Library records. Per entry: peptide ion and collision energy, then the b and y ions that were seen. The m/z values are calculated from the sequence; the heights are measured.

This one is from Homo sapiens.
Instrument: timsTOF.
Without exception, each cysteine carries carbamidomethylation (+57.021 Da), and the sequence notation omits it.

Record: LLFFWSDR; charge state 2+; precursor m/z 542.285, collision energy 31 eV
290.146/20.9 y2
377.178/18.5 y3
563.257/41.2 y4
707.392/9.7 b5
710.326/100.0 y5
857.394/67.0 y6
970.478/6.8 y7

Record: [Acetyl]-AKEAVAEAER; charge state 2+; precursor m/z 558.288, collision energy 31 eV
242.150/67.7 b2
304.162/45.1 y2
371.193/41.5 b3
375.199/72.6 y3
442.230/64.0 b4
541.298/46.3 b5
575.278/34.8 y5
674.347/66.5 y6
741.378/25.6 b7
745.384/84.1 y7
874.427/100.0 y8
1002.521/39.6 y9

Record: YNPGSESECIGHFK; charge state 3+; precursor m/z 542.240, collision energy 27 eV
278.114/10.2 b2
294.181/20.4 y2
431.240/15.7 y3
432.188/24.6 b4
488.262/24.2 y4
519.220/21.2 b5
553.750/11.0 y9²⁺
597.266/18.7 y10²⁺
601.346/27.5 y5
625.777/24.8 y11²⁺
674.304/100.0 y12²⁺
731.325/25.0 y13²⁺
761.376/6.7 y6
890.419/18.1 y7
977.451/7.1 y8
1106.494/13.4 y9
1193.526/14.5 y10
1250.547/16.5 y11

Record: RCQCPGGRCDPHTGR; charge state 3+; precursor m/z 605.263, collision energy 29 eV
333.188/47.8 y3
421.682/59.6 y7²⁺
470.247/37.3 y4
486.716/100.0 b8²⁺
605.281/56.5 y11²⁺
685.296/27.3 y12²⁺
741.301/84.5 b12²⁺
842.357/82.6 y7
972.425/70.2 b8
1344.535/63.3 b11

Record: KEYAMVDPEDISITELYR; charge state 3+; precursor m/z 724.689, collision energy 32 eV
338.182/100.0 y2
341.182/46.3 y5²⁺
421.208/25.9 b3
441.240/23.5 y7²⁺
451.266/35.0 y3
467.721/46.3 b8²⁺
492.245/34.0 b4
497.782/23.1 y8²⁺
555.295/17.3 y9²⁺
580.309/53.8 y4
589.755/31.3 b10²⁺
623.286/49.7 b5
646.297/27.2 b11²⁺
668.343/32.0 y11²⁺
681.357/97.6 y5
689.813/19.0 b12²⁺
722.354/14.6 b6
725.857/39.8 y12²⁺
794.441/35.7 y6
837.381/39.1 b7
876.430/18.0 y15²⁺
881.473/51.4 y7
934.434/21.1 b8
994.557/29.2 y8
1063.476/11.9 b9
1109.584/21.1 y9
1178.503/17.0 b10
1238.626/9.2 y10
1291.588/13.9 b11
1335.679/8.5 y11
1378.620/8.8 b12

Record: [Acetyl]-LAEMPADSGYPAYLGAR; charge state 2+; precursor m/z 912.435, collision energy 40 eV
227.139/53.0 b2
303.178/87.9 y3
356.182/100.0 b3
416.262/54.7 y4
487.222/41.8 b4
579.325/47.0 y5
584.275/20.3 b5
650.362/38.8 y6
655.312/22.4 b6
747.415/69.8 y7
770.339/31.5 b7
857.371/31.5 b8
910.478/20.7 y8
914.392/56.9 b9
967.500/31.9 y9
1054.532/36.2 y10
1077.456/19.4 b10
1169.559/17.7 y11
1240.596/21.6 y12
1337.648/37.1 y13
1468.689/35.4 y14
1597.732/30.6 y15

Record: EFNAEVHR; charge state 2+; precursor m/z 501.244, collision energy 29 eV
277.118/7.0 b2
312.178/31.5 y2
391.161/7.6 b3
411.246/47.6 y3
462.198/4.5 b4
540.289/71.0 y4
591.241/3.5 b5
611.326/65.5 y5
690.309/1.0 b6
725.369/100.0 y6
827.368/1.3 b7
872.437/6.6 y7

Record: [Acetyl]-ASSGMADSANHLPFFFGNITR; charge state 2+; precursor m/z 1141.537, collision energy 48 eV
476.181/50.5 b5
560.315/78.0 y5
662.245/94.5 b7
707.383/100.0 y6
1071.416/46.1 b11
1098.573/59.3 y9
1184.500/70.3 b12
1211.657/45.0 y10